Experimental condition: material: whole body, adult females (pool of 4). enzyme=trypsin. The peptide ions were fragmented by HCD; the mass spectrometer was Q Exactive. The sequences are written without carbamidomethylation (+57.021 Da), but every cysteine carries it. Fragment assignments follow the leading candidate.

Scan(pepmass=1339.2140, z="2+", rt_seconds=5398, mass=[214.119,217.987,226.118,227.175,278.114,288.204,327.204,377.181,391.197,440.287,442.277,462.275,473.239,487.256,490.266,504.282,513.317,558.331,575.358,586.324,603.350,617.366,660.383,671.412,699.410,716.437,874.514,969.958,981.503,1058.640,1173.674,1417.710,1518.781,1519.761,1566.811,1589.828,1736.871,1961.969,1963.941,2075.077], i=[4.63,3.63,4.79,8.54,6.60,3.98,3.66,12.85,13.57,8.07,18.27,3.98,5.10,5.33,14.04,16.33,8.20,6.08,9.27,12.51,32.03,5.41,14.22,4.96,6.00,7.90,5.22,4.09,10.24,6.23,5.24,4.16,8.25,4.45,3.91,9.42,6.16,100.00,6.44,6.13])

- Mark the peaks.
  214.12 [VN internal], 226.12 [PQ internal], 227.18 [b2], 278.11 [NY internal], 327.20 [IVN internal], 377.18 [VNY internal], 391.20 [NYI internal], 440.29 [b4], 442.28 [y4], 490.27 [IVNY internal], 513.32 [y5], 575.36 [a5], 586.32 [b5-NH3], 603.35 [b5], 660.38 [y6], 699.41 [b6-NH3], 716.44 [b6], 874.51 [y8], 981.50 [y18^2+], 1058.64 [y10], 1173.67 [y11], 1518.78 [y14], 1589.83 [y15], 1736.87 [y16], 1961.97 [y18], 2075.08 [y19]

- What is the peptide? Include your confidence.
  LIVNYIPQFATEDDLATIFAPIGR
Match probability: 99%
Could also be: n/a

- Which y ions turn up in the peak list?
  y4, y5, y6, y8, y10, y11, y14, y15, y16, y18 and y19.

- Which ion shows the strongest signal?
  The ion at m/z 1961.969 is y18, corresponding to the last 18 residues (PQFATEDDLATIFAPIGR), charge 1+.

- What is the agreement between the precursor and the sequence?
  Computed m/z 1339.2154, giving -1.1 ppm error.